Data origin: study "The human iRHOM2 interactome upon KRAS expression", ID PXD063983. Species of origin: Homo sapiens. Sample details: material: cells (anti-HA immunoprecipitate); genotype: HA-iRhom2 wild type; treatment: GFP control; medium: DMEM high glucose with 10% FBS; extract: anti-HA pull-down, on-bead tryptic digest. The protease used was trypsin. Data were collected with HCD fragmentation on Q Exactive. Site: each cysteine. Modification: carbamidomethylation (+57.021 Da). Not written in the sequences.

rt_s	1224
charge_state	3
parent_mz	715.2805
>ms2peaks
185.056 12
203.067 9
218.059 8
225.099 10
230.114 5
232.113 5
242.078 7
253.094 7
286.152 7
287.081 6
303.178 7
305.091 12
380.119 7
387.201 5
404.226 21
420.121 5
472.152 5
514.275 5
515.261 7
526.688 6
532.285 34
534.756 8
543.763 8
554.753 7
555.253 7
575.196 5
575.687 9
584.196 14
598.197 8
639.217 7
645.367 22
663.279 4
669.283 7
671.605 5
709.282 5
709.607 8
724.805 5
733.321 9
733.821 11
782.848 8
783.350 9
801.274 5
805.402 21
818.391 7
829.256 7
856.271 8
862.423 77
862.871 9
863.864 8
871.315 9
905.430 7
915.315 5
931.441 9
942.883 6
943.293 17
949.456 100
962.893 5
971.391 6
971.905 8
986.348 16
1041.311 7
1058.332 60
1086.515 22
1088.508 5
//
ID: DSGCCVQNDHSGCIQTQR with a sodium ion in place of a proton (+21.982 Da); the site is not settled
Reliability: 90%
From protein: Inactive rhomboid protein 2 (RHBDF2, Q6PJF5)
Residues: 496-513
Observed mass: 2142.820 Da
Peak assignments: 185.056 = b2-H2O | 203.067 = b2 | 218.059 = int GC | 225.099 = int HS | 230.114 = int QT | 242.078 = b3-H2O | 286.152 = y2-NH3 | 287.081 = int SGC-H2O | 303.178 = y2 | 305.091 = int SGC | 380.119 = int QND(+21.98) | 387.201 = y3-NH3 | 404.226 = y3 | 420.121 = b4 | 514.275 = y4-H2O | 515.261 = y4-NH3 | 532.285 = y4 | 534.756 = y9-H2O(2+) | 543.763 = y9(2+) | 598.197 = b10(2+) | 645.367 = y5 | 669.283 = y11(2+) | 709.282 = prec-H2O(3+) | 709.607 = prec-NH3(3+) | 724.805 = y12-NH3(2+) | 733.321 = y12(2+) | 733.821 = y12(2+) M+1 | 782.848 = y13(2+) | 783.350 = y13(2+) M+1 | 805.402 = y6 | 862.423 = y7 | 862.871 = y14(2+) | 931.441 = y8-H2O | 942.883 = y15(2+) | 949.456 = y8 | 962.893 = y16-NH3(2+) | 971.391 = y16(2+) | 1041.311 = b9-NH3 | 1058.332 = b9 | 1086.515 = y9